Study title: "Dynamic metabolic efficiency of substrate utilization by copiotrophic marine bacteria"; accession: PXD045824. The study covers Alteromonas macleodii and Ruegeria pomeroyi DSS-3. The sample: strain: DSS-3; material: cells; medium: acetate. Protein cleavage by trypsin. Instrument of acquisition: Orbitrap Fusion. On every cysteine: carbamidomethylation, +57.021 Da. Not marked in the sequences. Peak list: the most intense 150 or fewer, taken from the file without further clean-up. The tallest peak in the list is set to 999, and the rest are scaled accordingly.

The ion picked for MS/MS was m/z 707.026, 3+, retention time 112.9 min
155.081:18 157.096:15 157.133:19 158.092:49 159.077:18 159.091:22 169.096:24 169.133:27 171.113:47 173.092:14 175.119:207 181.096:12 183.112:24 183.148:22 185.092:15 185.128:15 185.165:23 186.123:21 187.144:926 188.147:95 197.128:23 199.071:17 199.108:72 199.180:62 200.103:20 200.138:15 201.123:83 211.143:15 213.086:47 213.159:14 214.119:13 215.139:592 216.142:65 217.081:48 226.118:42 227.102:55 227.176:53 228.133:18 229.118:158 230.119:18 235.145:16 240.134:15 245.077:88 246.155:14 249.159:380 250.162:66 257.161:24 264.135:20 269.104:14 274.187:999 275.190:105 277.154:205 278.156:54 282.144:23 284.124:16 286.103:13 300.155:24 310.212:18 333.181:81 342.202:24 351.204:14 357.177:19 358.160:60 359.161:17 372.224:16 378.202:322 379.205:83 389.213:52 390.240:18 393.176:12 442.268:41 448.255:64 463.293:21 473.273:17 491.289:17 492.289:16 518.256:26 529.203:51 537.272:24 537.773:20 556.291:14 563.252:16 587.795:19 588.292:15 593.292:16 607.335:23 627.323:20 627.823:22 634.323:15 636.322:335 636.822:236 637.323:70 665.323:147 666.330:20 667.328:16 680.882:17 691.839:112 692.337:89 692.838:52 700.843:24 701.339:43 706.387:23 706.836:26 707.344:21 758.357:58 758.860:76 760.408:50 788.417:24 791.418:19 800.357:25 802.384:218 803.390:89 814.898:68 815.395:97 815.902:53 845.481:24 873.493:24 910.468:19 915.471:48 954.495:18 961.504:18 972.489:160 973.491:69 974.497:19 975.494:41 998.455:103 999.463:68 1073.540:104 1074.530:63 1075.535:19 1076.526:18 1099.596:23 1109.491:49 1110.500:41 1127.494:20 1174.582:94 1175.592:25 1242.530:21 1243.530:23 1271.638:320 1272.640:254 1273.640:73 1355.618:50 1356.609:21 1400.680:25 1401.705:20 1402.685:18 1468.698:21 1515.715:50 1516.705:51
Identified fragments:
y1 +R	175.12
y2 +V	274.19
y3 +D	389.21
y4 +E	518.26
y5 +F	665.32
y6 +H	802.38
y7 +L	915.47
y8 +G	972.49
y9 +T	1073.54
y9++	537.27
y10 +T	1174.58
y10++	587.80
y11 +P	1271.64
y11++	636.32
y12 +E	1400.68
y12++	700.84
y13 +D	1515.72
y13++	758.36
y14++ +L	814.90
b2 +TL	215.14
b3 +Y	378.20
b4 +I	491.29
y1-NH3	158.09
y2-NH3	257.16
y12-H2O++	691.84
b2-H2O	197.13
b4-H2O	473.27
a2	187.14
a4	463.29
int. TG	159.08
int. GL	171.11
int. PT-H2O	181.10
int. PT	199.11
int. IL-CO	199.18
int. LD-CO	201.12
int. DE-CO	217.08
int. EP	227.10
int. IL	227.18
int. LD	229.12
int. DE	245.08
int. LY-CO	249.16
int. LY	277.15
int. PTT-H2O	282.14
int. PTT	300.16
int. ILD	342.20
int. PTTG	357.18
int. LDE	358.16
int. LYI	390.24
int. HFED	529.20
a2 M+1	188.15
b2 M+1	216.14
int. LD M+1	230.12
int. LY-CO M+1	250.16
y2 M+1	275.19
int. LY M+1	278.16
int. LDE M+1	359.16
b3 M+1	379.21
y9++ M+1	537.77
y10++ M+1	588.29
y11++ M+1	636.82
y11++ M+2	637.32
y5 M+1	666.33
y5 M+2	667.33
y12-H2O++ M+1	692.34
y12-H2O++ M+2	692.84
y13++ M+1	758.86
y6 M+1	803.39
y14++ M+1	815.40
y14++ M+2	815.90
y8 M+1	973.49
y8 M+2	974.50
y10 M+1	1175.59
y11 M+1	1272.64
y11 M+2	1273.64
Putative peptide: TLYILDEPTTGLHFEDVR
Estimated probability: 0.99
Other possibilities: n/a
Modifications: none | Formula: C96H147N23O31 | Calculated mass: 2118.0633 Da | Bonds covered: 16 of 17 | Protein: UvrABC system protein A (uvrA, Q5LRB1) | Precursor neutral mass: 2118.056 Da